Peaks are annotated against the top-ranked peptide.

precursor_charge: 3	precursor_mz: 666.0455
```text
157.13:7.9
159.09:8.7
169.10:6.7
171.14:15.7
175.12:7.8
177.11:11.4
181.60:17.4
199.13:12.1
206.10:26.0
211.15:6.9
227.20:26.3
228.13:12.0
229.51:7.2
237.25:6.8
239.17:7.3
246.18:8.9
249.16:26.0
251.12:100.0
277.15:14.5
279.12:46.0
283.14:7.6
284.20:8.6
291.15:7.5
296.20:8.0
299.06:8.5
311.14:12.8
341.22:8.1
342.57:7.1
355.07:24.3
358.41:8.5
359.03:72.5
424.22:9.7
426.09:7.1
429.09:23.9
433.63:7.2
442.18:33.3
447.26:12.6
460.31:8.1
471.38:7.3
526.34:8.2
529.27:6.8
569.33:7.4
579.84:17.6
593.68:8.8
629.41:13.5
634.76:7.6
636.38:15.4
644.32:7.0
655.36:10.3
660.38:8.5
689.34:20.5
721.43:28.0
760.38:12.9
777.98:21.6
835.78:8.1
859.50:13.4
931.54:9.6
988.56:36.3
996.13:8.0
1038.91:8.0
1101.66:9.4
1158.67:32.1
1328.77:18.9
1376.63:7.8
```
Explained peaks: 246.18 = y2 +VK, 460.31 = y4 +IT, 931.54 = y8, 988.56 = y9 +G, 1101.66 = y10 +L, 1158.67 = y11 +G, 579.84 = y11++, 636.38 = y12++ +L, 1328.77 = y13 +G, 721.43 = y14++ +I, 777.98 = y15++ +L, 859.50 = y16++ +Y, 279.12 = b2 +MF, 442.18 = b3 +Y, 251.12 = a2, 228.13 = GLG internal, 249.16 = YL-CO internal, 277.15 = YL internal, 283.14 = FY-CO internal, 284.20 = LIG internal, 311.14 = FY internal, 341.22 = IGLG internal, 424.22 = FYL internal, 447.26 = YLIG internal
Rank 1: MFYLIGLGLGDLKDITVK
Est. probability: 0.99
Other possibilities: none
Modified residues: none
Elemental formula: C94H154N20O25S
Calculated monoisotopic mass: 1995.1115 Da
Precursor error: +1.6 ppm
Backbone bonds with an ion: 11 of 17
Protein: diphthine methyl ester synthase (Dph5, Q8IN02)
Location: 1-18

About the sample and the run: The sample material stems from Drosophila melanogaster. Experimental condition: material: ovary; extract: streptavidin-enriched biotinylated peptides. Protease for the digest: trypsin. The fragmentation method was HCD, and the measurements were made on Orbitrap Eclipse.